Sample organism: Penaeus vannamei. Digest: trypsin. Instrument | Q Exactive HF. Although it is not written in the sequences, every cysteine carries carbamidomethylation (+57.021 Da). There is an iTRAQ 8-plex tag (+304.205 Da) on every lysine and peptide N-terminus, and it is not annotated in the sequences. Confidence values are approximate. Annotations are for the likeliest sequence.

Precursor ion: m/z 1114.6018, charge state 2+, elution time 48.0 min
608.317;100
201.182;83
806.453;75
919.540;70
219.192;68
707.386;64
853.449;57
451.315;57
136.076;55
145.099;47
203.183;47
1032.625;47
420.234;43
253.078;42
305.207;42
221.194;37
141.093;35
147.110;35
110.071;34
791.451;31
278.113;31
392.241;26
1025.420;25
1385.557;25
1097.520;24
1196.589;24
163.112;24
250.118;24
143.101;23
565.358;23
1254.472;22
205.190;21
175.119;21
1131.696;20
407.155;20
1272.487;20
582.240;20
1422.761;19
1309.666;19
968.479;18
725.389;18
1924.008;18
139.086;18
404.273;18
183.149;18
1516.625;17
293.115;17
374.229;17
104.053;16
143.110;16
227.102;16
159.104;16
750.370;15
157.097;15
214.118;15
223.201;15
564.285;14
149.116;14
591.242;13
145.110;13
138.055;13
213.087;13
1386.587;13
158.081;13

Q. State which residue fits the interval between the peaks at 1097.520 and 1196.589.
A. The spacing of 99.069 matches valine (V), whose residue mass is 99.068.

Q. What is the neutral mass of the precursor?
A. Using (m/z − 1.00728) × 2, the mass is 2227.189 Da.

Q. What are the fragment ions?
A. 451.315 is y1 +K; 565.358 is y2 +N; 725.389 is y3 +C; 853.449 is y5 +GA; 968.479 is y6 +D; 1097.520 is y7 +E; 1196.589 is y8 +V; 1309.666 is y9 +L; 1422.761 is y10 +L; 392.241 is b1 +S; 608.317 is b3 +TD; 707.386 is b4 +V; 806.453 is b5 +V; 919.540 is b6 +L; 1032.625 is b7 +L; 1131.696 is b8 +V

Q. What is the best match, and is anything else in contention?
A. STDVVLLVEDGACNK
Reliability: near certain

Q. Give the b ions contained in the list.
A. b1, b3, b4, b5, b6, b7 and b8.